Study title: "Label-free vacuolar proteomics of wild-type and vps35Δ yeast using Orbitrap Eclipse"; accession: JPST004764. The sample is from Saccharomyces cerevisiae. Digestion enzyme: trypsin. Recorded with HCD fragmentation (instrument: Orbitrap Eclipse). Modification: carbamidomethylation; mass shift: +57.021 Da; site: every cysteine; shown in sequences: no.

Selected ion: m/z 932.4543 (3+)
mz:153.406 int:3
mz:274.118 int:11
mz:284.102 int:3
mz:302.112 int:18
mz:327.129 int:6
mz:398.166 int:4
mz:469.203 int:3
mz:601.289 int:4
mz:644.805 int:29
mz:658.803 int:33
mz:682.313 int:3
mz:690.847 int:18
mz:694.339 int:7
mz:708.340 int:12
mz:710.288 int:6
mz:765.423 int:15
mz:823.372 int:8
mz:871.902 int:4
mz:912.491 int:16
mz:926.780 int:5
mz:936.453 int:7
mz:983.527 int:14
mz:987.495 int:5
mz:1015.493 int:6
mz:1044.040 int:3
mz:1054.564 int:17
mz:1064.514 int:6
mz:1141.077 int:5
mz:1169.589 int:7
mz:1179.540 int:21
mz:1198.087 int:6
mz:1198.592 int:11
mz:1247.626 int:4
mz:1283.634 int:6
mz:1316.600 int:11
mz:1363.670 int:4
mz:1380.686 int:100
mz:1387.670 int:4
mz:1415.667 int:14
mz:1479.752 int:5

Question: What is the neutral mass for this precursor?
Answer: 2794.341 Da, the result of (m/z minus 1.00728) times 3.

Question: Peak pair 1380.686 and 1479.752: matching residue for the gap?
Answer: A residue mass of 99.068, that of valine (V), matches the observed gap of 99.066.

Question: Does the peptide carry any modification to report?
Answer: No modification to report.

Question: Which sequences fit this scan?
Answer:
#1 DWVDGHLIQDHVPNDAAFGYLSGIR (confidence 0.99)

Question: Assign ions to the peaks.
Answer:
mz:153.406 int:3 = none
mz:274.118 int:11 = a2
mz:284.102 int:3 = b2-H2O
mz:302.112 int:18 = b2
mz:327.129 int:6 = internal-PND
mz:398.166 int:4 = internal-PNDA
mz:469.203 int:3 = internal-PNDAA
mz:601.289 int:4 = none
mz:644.805 int:29 = none
mz:658.803 int:33 = b11^2
mz:682.313 int:3 = none
mz:690.847 int:18 = y13^2
mz:694.339 int:7 = none
mz:708.340 int:12 = b12^2
mz:710.288 int:6 = b6
mz:765.423 int:15 = y7
mz:823.372 int:8 = b7
mz:871.902 int:4 = none
mz:912.491 int:16 = y8
mz:926.780 int:5 = prec-NH3^3
mz:936.453 int:7 = b8
mz:983.527 int:14 = y9
mz:987.495 int:5 = none
mz:1015.493 int:6 = none
mz:1044.040 int:3 = none
mz:1054.564 int:17 = y10
mz:1064.514 int:6 = b9
mz:1141.077 int:5 = none
mz:1169.589 int:7 = y11
mz:1179.540 int:21 = b10
mz:1198.087 int:6 = y22^2
mz:1198.592 int:11 = y22^2 iso1
mz:1247.626 int:4 = y23^2
mz:1283.634 int:6 = y12
mz:1316.600 int:11 = b11
mz:1363.670 int:4 = y13-NH3
mz:1380.686 int:100 = y13
mz:1387.670 int:4 = a12
mz:1415.667 int:14 = b12
mz:1479.752 int:5 = y14

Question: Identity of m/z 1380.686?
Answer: m/z 1380.686: y13, the last 13 residues (PNDAAFGYLSGIR), charge 1+.

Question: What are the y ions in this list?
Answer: y7, y8, y9, y10, y11, y12, y13, y14, y22 and y23.

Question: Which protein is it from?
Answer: Chromatin structure-remodeling complex subunit SFH1 (SFH1, Q06168), residues 342 to 366.